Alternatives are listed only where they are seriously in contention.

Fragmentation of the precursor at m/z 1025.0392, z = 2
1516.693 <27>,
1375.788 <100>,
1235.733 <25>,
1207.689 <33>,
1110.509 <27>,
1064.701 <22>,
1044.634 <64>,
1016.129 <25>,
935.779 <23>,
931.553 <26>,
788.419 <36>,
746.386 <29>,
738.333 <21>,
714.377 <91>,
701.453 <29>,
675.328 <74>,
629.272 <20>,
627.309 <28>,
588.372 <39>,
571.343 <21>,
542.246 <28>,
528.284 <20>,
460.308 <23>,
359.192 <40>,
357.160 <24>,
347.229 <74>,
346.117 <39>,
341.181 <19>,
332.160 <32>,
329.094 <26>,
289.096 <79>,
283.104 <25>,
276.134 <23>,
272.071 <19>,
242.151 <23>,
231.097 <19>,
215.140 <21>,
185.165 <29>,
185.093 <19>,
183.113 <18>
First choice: LTC[Carbamidomethyl]QGNPAYLTEIQISIK (very strong)
Modifications: carbamidomethylation on C3
Calculated mass: 2048.0612 Da
Precursor mass error: +1.3 ppm
Explained intensity: 41%
Bond coverage: 9 of 17
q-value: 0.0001
Assignments:
347.23: y3
460.31: y4
588.37: y5
701.45: y6
931.55: y8
1044.63: y9
1207.69: y10
1375.79: y12
215.14: b2
571.34: y5-NH3
357.16: b3-H2O
542.25: b5-H2O
332.16: int PAY
346.12: int C[Carbamidomethyl]QG

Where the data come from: Recorded for this sample: organism: Escherichia coli prey with Bdellovibrio bacteriovorus predator; strain: B. bacteriovorus HD100 Δbd0875 on E. coli S17-1; material: empty bdelloplasts enriched by Percoll gradient; genotype: predator deletion of bd0875 (MIDAS adhesin). enzyme=trypsin. Acquisition details: instrument Q Exactive, fragmentation HCD.